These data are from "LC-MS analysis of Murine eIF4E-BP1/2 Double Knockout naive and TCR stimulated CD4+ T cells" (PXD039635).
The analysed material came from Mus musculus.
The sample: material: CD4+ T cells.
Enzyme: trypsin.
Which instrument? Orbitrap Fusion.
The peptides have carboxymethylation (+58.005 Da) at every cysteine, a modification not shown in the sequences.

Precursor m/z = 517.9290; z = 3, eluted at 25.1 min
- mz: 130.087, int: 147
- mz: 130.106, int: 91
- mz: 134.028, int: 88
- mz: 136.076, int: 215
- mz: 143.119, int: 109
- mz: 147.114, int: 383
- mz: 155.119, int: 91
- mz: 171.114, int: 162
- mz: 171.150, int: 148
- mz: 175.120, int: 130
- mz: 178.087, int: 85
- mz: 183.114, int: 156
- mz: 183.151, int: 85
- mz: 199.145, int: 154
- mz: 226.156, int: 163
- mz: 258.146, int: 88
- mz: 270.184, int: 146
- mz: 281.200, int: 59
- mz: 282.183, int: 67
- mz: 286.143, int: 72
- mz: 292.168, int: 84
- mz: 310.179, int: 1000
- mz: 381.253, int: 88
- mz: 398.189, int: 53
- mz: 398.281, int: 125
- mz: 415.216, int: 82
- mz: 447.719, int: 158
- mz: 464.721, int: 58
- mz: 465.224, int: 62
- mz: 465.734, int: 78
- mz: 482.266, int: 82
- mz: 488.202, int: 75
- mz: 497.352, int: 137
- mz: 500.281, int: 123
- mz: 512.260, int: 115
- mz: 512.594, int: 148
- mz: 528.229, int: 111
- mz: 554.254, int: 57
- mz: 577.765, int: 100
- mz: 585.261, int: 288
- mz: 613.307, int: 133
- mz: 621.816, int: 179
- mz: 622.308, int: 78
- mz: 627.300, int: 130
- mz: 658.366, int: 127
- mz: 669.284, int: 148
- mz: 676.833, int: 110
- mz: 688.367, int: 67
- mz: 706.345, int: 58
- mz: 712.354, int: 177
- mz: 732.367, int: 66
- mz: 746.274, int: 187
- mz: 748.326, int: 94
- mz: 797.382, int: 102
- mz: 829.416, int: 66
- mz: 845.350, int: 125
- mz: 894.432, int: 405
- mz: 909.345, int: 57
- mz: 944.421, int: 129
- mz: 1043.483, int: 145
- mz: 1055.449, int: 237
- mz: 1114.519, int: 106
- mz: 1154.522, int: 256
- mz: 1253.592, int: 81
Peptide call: KAVVVCPKDEDYK (very high)
PTMs: only the fixed ones
Theoretical neutral mass: 1550.7650 Da
Error: +0.1 ppm
Explained intensity: 74%
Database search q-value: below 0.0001
Protein's organism: Mus musculus
Observed mass: 1550.765 Da
Order taken from the database: E10-D11
Ion assignments:
| m/z | ion |
|---|---|
| 130.087 | y1-NH3 |
| 136.076 | imm. Y |
| 143.119 | int(AV-CO) |
| 147.114 | y1 |
| 171.114 | int(AV) |
| 171.150 | int(VV-CO) |
| 183.114 | b2-NH3 |
| 199.145 | int(VV) |
| 226.156 | int(PK) |
| 270.184 | int(AVV) |
| 281.200 | b3-H2O |
| 282.183 | b3-NH3 |
| 292.168 | y2-H2O |
| 310.179 | y2 |
| 381.253 | b4-NH3 |
| 398.281 | b4 |
| 447.719 | y7^2 |
| 488.202 | int(KDED) |
| 497.352 | b5 |
| 512.260 | p-NH3^3 |
| 512.594 | p-NH3^3+i |
| 528.229 | y8^2 |
| 554.254 | y4 |
| 577.765 | y9^2 |
| 585.261 | int(PKDED) |
| 613.307 | b11-NH3^2 |
| 621.816 | b11^2 |
| 627.300 | y10^2 |
| 658.366 | b6 |
| 669.284 | y5 |
| 676.833 | y11^2 |
| 712.354 | y12^2 |
| 748.326 | int(PKDEDY) |
| 797.382 | y6 |
| 894.432 | y7 |
| 1055.449 | y8 |
| 1154.522 | y9 |
| 1253.592 | y10 |